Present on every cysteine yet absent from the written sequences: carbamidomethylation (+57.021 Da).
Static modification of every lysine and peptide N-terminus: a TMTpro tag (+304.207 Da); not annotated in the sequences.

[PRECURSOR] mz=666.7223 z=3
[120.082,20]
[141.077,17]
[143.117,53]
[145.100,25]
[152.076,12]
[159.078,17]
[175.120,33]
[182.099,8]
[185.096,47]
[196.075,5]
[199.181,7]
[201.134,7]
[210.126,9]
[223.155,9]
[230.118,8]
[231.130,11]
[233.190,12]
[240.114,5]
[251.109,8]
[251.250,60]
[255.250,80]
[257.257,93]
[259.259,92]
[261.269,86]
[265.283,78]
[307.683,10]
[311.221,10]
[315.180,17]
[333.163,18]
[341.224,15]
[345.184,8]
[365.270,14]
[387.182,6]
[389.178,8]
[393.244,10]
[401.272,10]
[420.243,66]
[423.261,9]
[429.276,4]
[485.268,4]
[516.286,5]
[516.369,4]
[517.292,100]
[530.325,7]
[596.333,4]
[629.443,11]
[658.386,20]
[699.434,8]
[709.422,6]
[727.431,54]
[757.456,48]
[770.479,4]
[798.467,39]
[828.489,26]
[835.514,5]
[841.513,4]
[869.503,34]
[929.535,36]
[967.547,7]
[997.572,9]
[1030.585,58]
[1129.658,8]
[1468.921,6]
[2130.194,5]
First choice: DPPLAAVTTAVQELLR [0.99]
Modifications: only the fixed ones | Chemical formula: C83[13C]7H153N21[15N]2O27 | Theoretical neutral mass: 1997.1482 Da | Mass error: -1.6 ppm | Matched intensity: 36% | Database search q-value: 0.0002 | Observed mass: 1997.145 Da
Marked peaks:
* 175.120 = y1
* 530.325 = y4
* 658.386 = y5
* 757.456 = y6
* 828.489 = y7
* 929.535 = y8
* 1030.585 = y9
* 1129.658 = y10
* 420.243 = b1
* 517.292 = b2
* 727.431 = b4
* 798.467 = b5
* 869.503 = b6
* 596.333 = b3-H2O
* 709.422 = b4-H2O
* 699.434 = a4
* 841.513 = a6

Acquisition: Taxonomy: Cricetulus griseus. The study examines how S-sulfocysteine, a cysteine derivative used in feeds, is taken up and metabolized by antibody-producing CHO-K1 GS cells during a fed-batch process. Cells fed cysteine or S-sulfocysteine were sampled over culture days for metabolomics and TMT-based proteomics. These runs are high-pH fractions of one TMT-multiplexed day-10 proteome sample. Sample conditions: run type: fraction series; strain: CHO-K1 GS; material: cells; extract: tryptic peptides, high pH reversed-phase fraction; fraction: fraction 4. Peptides were produced with trypsin as the protease. The peptides were measured on timsTOF Pro.